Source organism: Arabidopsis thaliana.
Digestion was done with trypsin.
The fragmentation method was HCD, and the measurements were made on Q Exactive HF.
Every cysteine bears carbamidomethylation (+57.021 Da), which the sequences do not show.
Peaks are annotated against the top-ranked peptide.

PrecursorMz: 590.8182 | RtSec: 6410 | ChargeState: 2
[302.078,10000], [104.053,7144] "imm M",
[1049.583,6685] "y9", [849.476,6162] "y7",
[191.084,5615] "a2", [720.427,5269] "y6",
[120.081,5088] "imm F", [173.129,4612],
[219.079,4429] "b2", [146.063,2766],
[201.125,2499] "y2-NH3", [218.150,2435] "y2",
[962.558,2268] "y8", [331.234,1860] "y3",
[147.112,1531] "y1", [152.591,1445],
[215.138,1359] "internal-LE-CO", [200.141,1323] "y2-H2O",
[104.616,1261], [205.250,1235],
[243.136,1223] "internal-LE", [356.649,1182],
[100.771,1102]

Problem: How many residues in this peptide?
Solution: 10 amino acid residues.

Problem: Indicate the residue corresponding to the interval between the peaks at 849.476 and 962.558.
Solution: That is a gap of 113.082, so it matches leucine or isoleucine (L/I) (residue mass 113.084).

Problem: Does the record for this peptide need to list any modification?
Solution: Negative.

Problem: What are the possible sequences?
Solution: MSLEEFLLAK (prob. 0.99)